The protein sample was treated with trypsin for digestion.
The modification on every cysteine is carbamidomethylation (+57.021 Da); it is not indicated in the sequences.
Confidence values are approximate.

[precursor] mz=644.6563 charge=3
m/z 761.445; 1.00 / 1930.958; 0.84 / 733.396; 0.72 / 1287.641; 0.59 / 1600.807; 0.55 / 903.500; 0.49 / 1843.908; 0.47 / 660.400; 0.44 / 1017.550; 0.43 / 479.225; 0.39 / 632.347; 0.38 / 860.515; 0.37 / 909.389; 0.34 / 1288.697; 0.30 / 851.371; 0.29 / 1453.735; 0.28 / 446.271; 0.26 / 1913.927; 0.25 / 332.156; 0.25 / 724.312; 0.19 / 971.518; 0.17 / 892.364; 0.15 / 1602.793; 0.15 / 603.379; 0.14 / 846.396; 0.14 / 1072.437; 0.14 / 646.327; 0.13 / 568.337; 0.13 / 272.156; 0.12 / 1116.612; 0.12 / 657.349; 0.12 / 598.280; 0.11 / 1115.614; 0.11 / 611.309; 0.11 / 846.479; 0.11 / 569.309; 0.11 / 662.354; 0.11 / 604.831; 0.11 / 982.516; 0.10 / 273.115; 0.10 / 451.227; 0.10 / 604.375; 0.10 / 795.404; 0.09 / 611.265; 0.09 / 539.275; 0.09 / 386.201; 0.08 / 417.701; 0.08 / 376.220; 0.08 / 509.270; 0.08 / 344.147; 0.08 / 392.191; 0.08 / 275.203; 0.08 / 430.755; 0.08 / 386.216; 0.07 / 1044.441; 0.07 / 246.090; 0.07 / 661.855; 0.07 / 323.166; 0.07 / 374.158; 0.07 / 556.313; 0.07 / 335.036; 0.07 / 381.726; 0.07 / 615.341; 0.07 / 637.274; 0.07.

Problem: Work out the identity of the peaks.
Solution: y_2+ +KK at 275.203 | y_5+ +SQL at 603.379 | y_6+ +G at 660.400 | y_7+ +T at 761.445 | y_8+ +V at 860.515 | y_8++ at 430.755 | y_11++ +GGY at 569.309 | y_12++ +A at 604.831 | y_13++ +N at 661.855 | y_14+ +M at 1453.735 | y_15+ +F at 1600.807 | b_3+ +SPF at 332.156 | b_4+ +F at 479.225 | b_6+ +MN at 724.312 | b_9+ +AGG at 909.389 | b_10+ +Y at 1072.437 | b_9-NH3+ at 892.364 | a_4+ at 451.227 | int GSQL at 386.201 | int PFF at 392.191 | int PFFMN at 637.274 | y_13++ isotope at 662.354

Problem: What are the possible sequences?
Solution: SPFFMNAGGYVTGSQLKK - 99%

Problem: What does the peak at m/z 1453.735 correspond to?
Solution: That peak, m/z 1453.735, is y_14+: the last 14 residues (MNAGGYVTGSQLKK), charge 1+.

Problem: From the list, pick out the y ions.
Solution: y2, y5, y6, y7, y8, y11, y12, y13, y14 and y15.

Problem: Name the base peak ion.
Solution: That peak, m/z 761.445, is y_7+: the last 7 residues (TGSQLKK), charge 1+.

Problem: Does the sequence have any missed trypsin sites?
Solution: 1 missed: after K17.